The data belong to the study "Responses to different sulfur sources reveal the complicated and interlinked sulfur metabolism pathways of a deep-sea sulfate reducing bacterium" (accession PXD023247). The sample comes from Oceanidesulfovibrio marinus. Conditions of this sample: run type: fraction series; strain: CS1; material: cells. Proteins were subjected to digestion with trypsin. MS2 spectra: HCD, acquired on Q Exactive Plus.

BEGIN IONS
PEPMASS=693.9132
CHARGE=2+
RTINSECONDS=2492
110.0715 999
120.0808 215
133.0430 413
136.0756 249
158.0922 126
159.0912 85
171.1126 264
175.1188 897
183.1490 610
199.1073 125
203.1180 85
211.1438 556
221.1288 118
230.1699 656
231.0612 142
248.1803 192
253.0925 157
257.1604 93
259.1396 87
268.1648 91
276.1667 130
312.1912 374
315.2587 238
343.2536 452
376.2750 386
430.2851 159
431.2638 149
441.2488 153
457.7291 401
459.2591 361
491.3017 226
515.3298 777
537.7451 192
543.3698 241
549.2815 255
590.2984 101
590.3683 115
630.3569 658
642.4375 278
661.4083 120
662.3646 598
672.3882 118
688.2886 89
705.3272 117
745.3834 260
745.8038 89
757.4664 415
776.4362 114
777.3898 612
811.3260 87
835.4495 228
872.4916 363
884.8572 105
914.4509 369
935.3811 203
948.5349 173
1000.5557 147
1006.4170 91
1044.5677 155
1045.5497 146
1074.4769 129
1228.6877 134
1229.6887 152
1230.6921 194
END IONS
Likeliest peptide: (+229.16)-LSLVN(+0.98)DQLVR (0.99)
Chemical formula: C58[13C]4H108N15[15N]O19
Theoretical neutral mass: 1385.8081 Da
Precursor mass error: +2.7 ppm
Matched intensity: 35%
Cleavages seen: 8 of 9
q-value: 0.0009
Protein: Lon protease (lon, A0A6P1ZFG2)
Neutral mass: 1385.812 Da
Residues whose order the peaks leave open: L8-V9
Assignments: 158.09 -> y1-NH3 | 175.12 -> y1 | 230.17 -> cleaved tag | 257.16 -> y2-NH3 | 315.26 -> a1 | 343.25 -> b1 | 430.29 -> b2 | 515.33 -> y4 | 543.37 -> b3 | 630.36 -> y5 | 642.44 -> b4 | 745.38 -> y6 | 757.47 -> b5 | 872.49 -> b6 | 1000.56 -> b7 | 1044.57 -> y9